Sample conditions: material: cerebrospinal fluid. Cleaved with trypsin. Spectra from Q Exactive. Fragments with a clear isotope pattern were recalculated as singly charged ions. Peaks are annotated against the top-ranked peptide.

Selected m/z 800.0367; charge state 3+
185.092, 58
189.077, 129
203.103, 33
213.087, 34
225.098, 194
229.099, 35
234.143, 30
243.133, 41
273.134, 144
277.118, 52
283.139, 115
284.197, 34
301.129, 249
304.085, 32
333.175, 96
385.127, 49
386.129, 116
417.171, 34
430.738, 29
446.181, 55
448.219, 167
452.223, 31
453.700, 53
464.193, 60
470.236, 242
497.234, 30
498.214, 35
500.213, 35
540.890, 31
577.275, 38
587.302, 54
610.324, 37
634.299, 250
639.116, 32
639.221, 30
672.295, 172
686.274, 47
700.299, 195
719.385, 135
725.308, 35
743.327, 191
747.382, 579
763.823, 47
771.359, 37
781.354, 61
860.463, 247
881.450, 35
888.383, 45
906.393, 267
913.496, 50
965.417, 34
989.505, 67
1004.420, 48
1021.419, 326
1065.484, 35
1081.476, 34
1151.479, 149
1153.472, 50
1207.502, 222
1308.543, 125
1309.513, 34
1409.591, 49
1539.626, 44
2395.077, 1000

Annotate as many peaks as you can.
mz,ion
747.382,b6+
1021.419,y9+
906.393,y8+
634.299,b5+
301.129,b2+
860.463,b7+
470.236,y4+
1207.502,y10+
743.327,y7+
672.295,y6+
273.134,a2+
719.385,a6+
1308.543,y11+
333.175,y3+
989.505,b8+
464.193,b3+
185.092,internal TT-H2O
446.181,b3-H2O+
587.302,b10-H2O++
453.700,y8++
1409.591,y12+
888.383,y8-H2O+
243.133,internal IE
577.275,b4+
284.197,internal IGI
203.103,internal TT
452.223,y4-H2O+
430.738,b7++

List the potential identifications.
HYYIGIIETTWDYASDHGEK (very high, 99%)

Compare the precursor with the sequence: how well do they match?
Against the calculated m/z of 800.0377, the error is -1.3 ppm.